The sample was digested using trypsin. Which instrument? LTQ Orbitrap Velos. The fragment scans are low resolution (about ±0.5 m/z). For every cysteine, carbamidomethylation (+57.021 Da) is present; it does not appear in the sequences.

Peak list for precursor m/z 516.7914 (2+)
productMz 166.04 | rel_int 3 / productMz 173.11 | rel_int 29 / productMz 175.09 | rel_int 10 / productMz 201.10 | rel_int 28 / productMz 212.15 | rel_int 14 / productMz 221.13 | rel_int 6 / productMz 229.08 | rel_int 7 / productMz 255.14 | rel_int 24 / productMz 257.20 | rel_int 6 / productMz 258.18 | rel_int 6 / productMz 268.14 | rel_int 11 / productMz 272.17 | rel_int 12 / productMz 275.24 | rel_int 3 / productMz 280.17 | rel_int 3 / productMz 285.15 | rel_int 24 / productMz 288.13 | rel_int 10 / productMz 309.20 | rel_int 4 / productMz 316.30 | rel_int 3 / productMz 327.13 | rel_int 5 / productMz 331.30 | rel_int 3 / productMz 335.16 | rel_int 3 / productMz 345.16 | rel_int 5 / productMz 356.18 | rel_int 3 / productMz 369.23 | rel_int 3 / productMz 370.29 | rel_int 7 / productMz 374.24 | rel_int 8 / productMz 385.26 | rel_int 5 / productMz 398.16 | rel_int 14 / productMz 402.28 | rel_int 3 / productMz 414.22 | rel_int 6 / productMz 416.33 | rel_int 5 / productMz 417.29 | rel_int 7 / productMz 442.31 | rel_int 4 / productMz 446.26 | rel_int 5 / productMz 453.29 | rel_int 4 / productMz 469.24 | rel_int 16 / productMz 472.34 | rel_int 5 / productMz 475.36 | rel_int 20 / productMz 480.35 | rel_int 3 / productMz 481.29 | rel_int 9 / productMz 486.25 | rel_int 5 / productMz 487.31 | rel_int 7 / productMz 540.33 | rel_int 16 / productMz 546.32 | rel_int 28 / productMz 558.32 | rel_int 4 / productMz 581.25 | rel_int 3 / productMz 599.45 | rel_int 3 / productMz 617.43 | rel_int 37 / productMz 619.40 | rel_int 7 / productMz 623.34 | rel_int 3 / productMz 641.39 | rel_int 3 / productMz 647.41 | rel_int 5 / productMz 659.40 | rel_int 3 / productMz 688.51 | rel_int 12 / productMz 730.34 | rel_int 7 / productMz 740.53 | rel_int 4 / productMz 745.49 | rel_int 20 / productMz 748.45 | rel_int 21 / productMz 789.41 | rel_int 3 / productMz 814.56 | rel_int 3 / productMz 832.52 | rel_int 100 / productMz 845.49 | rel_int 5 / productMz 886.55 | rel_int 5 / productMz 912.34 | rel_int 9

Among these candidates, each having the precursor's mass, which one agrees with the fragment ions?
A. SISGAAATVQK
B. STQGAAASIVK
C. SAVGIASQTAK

A, peptide SISGAAATVQK. Match counts for b and y ions: 17 for A, 4 for B and 3 for C.

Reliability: high
Assignments:
  173.11 a2
  201.10 b2
  257.20 y2-H2O
  258.18 y2-NH3
  275.24 y2
  288.13 b3
  327.13 b4-H2O
  345.16 b4
  374.24 y3
  398.16 b5-H2O
  416.33 b5
  469.24 b6-H2O
  475.36 y4
  487.31 b6
  540.33 b7-H2O
  546.32 y5
  558.32 b7
  599.45 y6-H2O
  617.43 y6
  641.39 b8-H2O
  659.40 b8
  688.51 y7
  740.53 b9-H2O
  745.49 y8
  814.56 y9-H2O
  832.52 y9
  886.55 b10